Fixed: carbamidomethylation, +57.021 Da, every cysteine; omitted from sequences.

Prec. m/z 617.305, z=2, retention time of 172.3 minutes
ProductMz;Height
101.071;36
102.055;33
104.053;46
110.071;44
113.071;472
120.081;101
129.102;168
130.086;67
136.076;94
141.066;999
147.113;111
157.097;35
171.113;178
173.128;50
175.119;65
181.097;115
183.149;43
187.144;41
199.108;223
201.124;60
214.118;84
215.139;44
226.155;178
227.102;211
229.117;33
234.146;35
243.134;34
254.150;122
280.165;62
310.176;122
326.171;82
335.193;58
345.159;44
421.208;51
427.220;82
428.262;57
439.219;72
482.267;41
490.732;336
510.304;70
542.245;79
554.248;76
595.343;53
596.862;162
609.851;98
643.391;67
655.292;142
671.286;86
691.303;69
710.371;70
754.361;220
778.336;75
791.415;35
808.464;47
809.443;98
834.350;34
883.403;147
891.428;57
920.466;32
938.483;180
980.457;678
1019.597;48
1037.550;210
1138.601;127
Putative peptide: (+43.01)-PLPEVTDEYK (prob. 99%)
Formula: C55H84N12O20
Share of listed intensity explained: 65%
Bonds covered: 9 of 9
Protein: Lupus La protein (SSB, P05455)
Residues: 96-105
Protein's organism: Homo sapiens
Neutral mass: 1232.595 Da
Matched peaks: {"immonium E": 102.055, "a1": 113.071, "y1-H2O": 129.102, "y1-NH3": 130.086, "immonium Y": 136.076, "b1": 141.066, "y1": 147.113, "internal-VT-CO": 173.128, "internal-PE-CO": 199.108, "internal-VT": 201.124, "a2": 226.155, "internal-PE": 227.102, "internal-EV": 229.117, "b2": 254.150, "y2": 310.176, "internal-PEV": 326.171, "y3-H2O": 421.208, "internal-PEVT": 427.220, "y3": 439.219, "y8++": 490.732, "internal-PEVTD": 542.245, "y4": 554.248, "y5": 655.292, "internal-PEVTDE": 671.286, "y6": 754.361, "y7": 883.403, "y8": 980.457}

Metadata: The sample derives from Homo sapiens. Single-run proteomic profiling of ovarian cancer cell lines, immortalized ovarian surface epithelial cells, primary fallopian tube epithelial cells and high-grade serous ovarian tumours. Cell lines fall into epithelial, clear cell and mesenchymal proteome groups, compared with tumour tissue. Sample details: material: cell line; strain: SNU119. Proteins were digested with trypsin. Fragmentation | HCD.